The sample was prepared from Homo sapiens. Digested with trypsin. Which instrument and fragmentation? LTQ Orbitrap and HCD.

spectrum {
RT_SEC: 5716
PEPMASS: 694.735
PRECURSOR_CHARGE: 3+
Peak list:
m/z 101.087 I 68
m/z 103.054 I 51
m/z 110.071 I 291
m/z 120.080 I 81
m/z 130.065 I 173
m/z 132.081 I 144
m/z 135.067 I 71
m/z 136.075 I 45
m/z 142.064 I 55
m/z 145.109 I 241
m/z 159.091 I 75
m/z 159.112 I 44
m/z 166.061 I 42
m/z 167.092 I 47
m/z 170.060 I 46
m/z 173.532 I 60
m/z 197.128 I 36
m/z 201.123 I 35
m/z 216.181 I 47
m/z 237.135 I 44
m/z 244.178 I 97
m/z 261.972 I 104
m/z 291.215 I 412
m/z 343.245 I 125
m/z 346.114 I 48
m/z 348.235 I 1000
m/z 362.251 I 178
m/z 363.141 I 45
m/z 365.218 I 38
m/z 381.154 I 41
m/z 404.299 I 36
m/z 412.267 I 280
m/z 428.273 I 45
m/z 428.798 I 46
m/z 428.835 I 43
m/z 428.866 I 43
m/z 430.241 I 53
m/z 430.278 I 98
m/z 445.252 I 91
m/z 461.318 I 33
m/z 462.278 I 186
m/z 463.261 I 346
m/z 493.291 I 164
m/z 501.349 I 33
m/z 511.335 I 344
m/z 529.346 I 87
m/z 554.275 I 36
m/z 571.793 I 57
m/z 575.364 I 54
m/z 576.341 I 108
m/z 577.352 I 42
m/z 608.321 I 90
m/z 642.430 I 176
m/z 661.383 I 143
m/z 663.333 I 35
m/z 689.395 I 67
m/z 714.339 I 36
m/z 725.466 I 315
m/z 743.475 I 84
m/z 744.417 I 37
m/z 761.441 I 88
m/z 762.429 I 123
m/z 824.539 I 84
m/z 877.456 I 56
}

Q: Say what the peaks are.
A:
  348.235 y(2)
  291.215 y(1)
  511.335 b(4)-18
  725.466 b(6)-18
  110.071 H immonium
  412.267 b(3)-18
  145.109 cleaved tag
  462.278 y(3)
  642.430 b(5)
  661.383 b(11)(2+)
  343.245 b(2)
  430.278 b(3)
  244.178 b(1)
  445.252 y(3)-17
  761.441 y(5)
  529.346 b(4)
  824.539 b(7)-18
  743.475 b(6)
  159.091 W immonium
  575.364 y(4)
  216.181 a(1)
  237.135 int VH
  381.154 int HQD
  744.417 y(5)-17
  201.123 int TV
  501.349 a(4)

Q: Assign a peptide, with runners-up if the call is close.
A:
* [+144.1021]-VVSVLTVVHQDWLNGK[+144.1021] 0.99